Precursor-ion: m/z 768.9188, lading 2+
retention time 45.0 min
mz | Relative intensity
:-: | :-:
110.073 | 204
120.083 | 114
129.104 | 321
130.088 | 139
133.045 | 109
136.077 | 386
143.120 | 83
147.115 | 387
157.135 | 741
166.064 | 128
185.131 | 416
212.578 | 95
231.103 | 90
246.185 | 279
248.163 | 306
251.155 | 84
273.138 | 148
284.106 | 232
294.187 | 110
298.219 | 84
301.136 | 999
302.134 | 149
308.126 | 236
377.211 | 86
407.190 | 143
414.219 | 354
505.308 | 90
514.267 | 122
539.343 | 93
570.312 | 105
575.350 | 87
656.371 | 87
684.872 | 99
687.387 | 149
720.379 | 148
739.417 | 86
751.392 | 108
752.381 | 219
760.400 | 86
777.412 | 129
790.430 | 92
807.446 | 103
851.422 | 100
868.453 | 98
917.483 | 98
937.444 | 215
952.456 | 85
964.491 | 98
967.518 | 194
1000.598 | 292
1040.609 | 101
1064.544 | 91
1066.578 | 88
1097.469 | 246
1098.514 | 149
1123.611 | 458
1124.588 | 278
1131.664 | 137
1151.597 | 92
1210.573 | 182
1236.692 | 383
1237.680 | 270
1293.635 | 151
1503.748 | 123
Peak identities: 301.14 (b2) | 1123.61 (y11) | 147.12 (y1) | 136.08 (immonium Y) | 1236.69 (y12) | 414.22 (b3) | 129.10 (y1-H2O) | 248.16 (y2) | 308.13 (int(YSG)) | 110.07 (immonium H) | 967.52 (y9) | 687.39 (y13++) | 273.14 (a2) | 130.09 (y1-NH3) | 570.31 (b5) | 851.42 (y8-NH3) | 868.45 (y8) | 505.31 (y5) | 1066.58 (y10) | 760.40 (parent-NH3++) | 739.42 (y7)
Best candidate: YHLGVVEAYSGLTK, 0.99
Modified residues: none; Calculated mass: 1535.7984 Da; Bond coverage: 10 of 13; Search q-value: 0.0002; Taxon: Homo sapiens; Termini: one end was not made by the enzyme; Order taken from the database: A8-Y9, S10-L12

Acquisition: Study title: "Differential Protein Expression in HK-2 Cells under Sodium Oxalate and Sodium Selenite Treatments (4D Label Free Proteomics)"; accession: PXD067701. The biological source of the sample is Homo sapiens. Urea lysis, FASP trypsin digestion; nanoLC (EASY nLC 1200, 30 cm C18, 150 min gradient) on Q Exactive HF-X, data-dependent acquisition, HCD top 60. Conditions of this sample: strain: HK-2; material: cells; treatment: sodium oxalate. The digesting enzyme was trypsin. Ions fragmented via HCD.